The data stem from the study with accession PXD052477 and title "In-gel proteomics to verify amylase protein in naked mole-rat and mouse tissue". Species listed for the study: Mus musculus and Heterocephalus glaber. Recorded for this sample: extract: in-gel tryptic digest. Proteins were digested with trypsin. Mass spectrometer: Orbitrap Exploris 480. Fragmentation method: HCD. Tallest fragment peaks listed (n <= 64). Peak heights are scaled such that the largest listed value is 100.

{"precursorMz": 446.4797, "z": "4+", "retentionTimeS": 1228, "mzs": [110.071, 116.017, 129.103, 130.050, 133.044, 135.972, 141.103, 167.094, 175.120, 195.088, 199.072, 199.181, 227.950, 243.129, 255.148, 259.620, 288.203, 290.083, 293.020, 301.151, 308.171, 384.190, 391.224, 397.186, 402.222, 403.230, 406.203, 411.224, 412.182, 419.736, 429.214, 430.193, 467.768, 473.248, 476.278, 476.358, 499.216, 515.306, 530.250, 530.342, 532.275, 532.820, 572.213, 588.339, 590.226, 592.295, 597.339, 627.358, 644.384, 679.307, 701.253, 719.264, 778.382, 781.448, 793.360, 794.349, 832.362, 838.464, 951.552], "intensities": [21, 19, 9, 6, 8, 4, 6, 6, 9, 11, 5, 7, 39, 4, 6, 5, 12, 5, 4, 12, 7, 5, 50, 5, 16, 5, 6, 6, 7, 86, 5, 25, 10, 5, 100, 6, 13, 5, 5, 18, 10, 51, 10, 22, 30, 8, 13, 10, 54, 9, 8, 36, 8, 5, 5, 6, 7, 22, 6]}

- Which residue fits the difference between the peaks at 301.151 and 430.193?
  The spacing of 129.042 matches glutamate (E), whose residue mass is 129.043.

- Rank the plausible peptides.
  KGDEC[+57.0215]ELLGHNKNIR, very high

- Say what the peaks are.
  [(110.071, "immonium H"), (133.044, "immonium C(cam)"), (167.094, "int GH-CO"), (175.120, "y1"), (195.088, "int GH"), (288.203, "y2"), (290.083, "int EC[+57.0215]"), (301.151, "b3"), (308.171, "int LGH"), (391.224, "y6++"), (411.224, "y7-NH3++"), (412.182, "b4-H2O"), (419.736, "y7++"), (430.193, "b4"), (467.768, "y8-NH3++"), (476.278, "y8++"), (530.342, "y4"), (532.820, "y9++"), (572.213, "b5-H2O"), (588.339, "y10-H2O++"), (590.226, "b5"), (597.339, "y10++"), (627.358, "y5-NH3"), (644.384, "y5"), (701.253, "b6-H2O"), (719.264, "b6"), (781.448, "y6"), (838.464, "y7"), (951.552, "y8")]